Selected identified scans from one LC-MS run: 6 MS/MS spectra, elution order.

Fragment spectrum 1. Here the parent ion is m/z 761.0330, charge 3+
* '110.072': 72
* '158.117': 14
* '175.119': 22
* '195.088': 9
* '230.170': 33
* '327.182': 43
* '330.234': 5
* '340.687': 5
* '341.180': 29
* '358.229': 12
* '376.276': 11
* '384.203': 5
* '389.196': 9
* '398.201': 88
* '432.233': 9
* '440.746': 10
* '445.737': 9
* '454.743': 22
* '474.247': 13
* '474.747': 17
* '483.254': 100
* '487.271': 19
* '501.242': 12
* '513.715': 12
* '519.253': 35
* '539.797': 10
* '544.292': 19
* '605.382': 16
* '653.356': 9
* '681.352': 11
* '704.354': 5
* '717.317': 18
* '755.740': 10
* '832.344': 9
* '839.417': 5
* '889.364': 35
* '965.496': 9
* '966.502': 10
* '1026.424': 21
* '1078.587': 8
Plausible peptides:
#1 (tmt)-QEGHNLGLLHGDM(ox)DQSER - 99%
Elemental formula: C90[13C]4H150N29[15N]O34S
Taxon: Mus musculus
Peak labels:
483.254 → b7^2
398.201 → b5^2
110.072 → imm(H)
889.364 → y8-CH4SO
519.253 → y4
230.170 → cleaved tag
341.180 → b4^2
454.743 → b6^2
175.119 → y1
1026.424 → y9-CH4SO
487.271 → b2
544.292 → b3
717.317 → y6-CH4SO
474.247 → b7-H2O^2
358.229 → b1
501.242 → y4-H2O
681.352 → b4
539.797 → b8^2
966.502 → b7 13C
445.737 → b6-H2O^2
389.196 → b5-H2O^2
832.344 → y7-CH4SO
965.496 → b7
653.356 → a4
195.088 → internal GH
1078.587 → b8
330.234 → a1

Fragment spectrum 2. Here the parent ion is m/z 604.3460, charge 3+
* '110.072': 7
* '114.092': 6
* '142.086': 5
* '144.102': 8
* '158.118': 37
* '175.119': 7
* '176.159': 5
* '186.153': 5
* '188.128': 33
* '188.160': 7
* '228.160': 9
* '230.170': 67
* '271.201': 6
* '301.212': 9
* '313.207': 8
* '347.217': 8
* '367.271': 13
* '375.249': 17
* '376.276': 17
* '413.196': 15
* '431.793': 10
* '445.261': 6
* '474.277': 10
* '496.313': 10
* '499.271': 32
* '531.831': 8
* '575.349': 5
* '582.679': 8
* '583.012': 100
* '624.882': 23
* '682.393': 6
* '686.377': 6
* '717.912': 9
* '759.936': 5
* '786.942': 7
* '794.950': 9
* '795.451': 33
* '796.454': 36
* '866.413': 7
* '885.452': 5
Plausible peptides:
#1 (tmt)-M(ox)ADVSAEEK(tmt)K(tmt) - 99%
Elemental formula: C69[13C]12H138N15[15N]3O25S
Taxon: Mus musculus
Peak labels:
583.012 → p-CH4SO^3
230.170 → cleaved tag
499.271 → b3-CH4SO
624.882 → y7^2
376.276 → y1
367.271 → y2^2
431.793 → y3^2
496.313 → y4^2
717.912 → y9^2
531.831 → y5^2
682.393 → y8^2
885.452 → b7-CH4SO
575.349 → y6^2

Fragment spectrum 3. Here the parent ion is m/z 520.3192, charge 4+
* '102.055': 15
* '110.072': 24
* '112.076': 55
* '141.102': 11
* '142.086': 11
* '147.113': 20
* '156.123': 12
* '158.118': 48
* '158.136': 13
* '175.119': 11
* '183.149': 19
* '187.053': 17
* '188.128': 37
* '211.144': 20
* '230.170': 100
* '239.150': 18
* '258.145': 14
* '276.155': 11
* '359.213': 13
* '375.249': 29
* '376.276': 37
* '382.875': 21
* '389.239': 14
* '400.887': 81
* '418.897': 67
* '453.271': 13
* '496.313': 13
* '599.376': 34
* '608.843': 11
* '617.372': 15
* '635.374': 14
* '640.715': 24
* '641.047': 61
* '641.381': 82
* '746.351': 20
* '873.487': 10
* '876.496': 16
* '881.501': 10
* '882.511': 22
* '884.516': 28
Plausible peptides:
#1 (tmt)-EEK(tmt)IEEK(tmt)EK(tmt) - 90%
Elemental formula: C81[13C]16H164N16[15N]4O28
Taxon: Mus musculus
Peak labels:
230.170 → cleaved tag
376.276 → y1
617.372 → y6^2
102.055 → imm(E)
359.213 → b1
496.313 → y4^2
608.843 → b6^2

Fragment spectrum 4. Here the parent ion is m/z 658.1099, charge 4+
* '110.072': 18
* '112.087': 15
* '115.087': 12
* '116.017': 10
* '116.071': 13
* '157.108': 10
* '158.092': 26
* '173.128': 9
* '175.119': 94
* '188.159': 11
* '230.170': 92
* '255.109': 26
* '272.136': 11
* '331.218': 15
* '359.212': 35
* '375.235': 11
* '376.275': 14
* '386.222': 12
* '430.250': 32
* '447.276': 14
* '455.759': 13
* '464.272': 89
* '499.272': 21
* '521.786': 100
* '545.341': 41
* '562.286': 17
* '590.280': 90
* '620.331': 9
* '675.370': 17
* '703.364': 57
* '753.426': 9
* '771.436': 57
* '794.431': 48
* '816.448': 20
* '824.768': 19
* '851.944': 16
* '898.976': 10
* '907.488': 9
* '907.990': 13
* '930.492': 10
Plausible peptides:
#1 (tmt)-EAC(cam)IINANK(tmt)DDRPEGLSLR - 99%
Elemental formula: C105[13C]8H191N31[15N]2O36S
Taxon: Mus musculus
Peak labels:
521.786 → y9^2
175.119 → y1
230.170 → cleaved tag
590.280 → b3
464.272 → y8^2
771.436 → y7
703.364 → b4
794.431 → b10^2
545.341 → y5
359.212 → b1
430.250 → b2
158.092 → y1-NH3
816.448 → b5
562.286 → a3
675.370 → a4
851.944 → b11^2
331.218 → a1
112.087 → imm(R-NH3)
455.759 → y8-NH3^2
907.990 → y14^2 13C
386.222 → y7^2
272.136 → internal DR
375.235 → y3
898.976 → y14-NH3^2
930.492 → b6
157.108 → y1-H2O
753.426 → y7-H2O
907.488 → y14^2
620.331 → b12^3

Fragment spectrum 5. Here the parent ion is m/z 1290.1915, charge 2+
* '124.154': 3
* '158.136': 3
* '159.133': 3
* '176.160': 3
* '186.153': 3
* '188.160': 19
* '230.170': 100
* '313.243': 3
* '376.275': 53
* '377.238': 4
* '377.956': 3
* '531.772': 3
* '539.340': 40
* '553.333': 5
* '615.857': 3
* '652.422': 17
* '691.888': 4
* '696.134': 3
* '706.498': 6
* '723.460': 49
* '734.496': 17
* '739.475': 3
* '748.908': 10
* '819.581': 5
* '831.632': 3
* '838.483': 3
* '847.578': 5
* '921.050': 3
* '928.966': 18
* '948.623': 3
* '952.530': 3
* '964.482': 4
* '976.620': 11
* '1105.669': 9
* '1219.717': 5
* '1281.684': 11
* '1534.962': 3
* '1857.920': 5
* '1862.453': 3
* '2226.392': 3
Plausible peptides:
#1 (tmt)-FK(tmt)LEENYNMNDALYK(tmt) - 99%
Elemental formula: C109[13C]12H186N23[15N]3O33S
Peak labels:
230.170 → cleaved tag
376.275 → y1
723.460 → y4
539.340 → y2
928.966 → b11^2
652.422 → y3
734.496 → b2
1281.684 → p-NH3^2
976.620 → b4
748.908 → b8^2
1105.669 → b5
706.498 → a2
847.578 → b3
1219.717 → b6
819.581 → a3
964.482 → b12^2
691.888 → b7^2
377.238 → b1
838.483 → y5
948.623 → a4
952.530 → y6

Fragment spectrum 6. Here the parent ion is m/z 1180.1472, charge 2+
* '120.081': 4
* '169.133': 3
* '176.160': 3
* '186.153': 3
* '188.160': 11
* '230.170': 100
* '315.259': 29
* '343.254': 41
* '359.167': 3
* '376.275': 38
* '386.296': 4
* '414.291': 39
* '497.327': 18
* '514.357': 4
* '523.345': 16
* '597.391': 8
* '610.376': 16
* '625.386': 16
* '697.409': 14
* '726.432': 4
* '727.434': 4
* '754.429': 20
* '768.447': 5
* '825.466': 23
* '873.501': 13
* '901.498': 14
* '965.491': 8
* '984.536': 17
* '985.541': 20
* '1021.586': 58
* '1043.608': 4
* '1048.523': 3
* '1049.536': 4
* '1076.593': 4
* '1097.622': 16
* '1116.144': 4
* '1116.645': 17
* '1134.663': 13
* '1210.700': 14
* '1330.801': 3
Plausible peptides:
#1 (tmt)-LAM(ox)QEFM(ox)ILPVGASSFK(tmt) - 99%
Elemental formula: C102[13C]8H177N21[15N]2O29S2
Taxon: Mus musculus
Peak labels:
230.170 → cleaved tag
1021.586 → y8
343.254 → b1
414.291 → b2
376.275 → y1
315.259 → a1
825.466 → y6
754.429 → b5-CH4SO
497.327 → b3-CH4SO
610.376 → y3
523.345 → y2
625.386 → b4-CH4SO
697.409 → y4
901.498 → b6-CH4SO
1134.663 → y9
965.491 → b6
768.447 → y5
386.296 → a2
120.081 → imm(F)
1330.801 → y11-CH4SO

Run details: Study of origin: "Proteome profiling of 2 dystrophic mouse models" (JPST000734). Organism(s): Mus musculus. Sample conditions: strain: C57BL/6 background; material: tibialis anterior muscle; health: mixed: healthy and Duchenne muscular dystrophy models; multiplexed genotypes: wild type, mdx, mdx52 (3 mice each); fraction: IEF fraction 63. Proteolytic enzyme: trypsin. The fragmentation method was HCD, and the measurements were made on Q Exactive.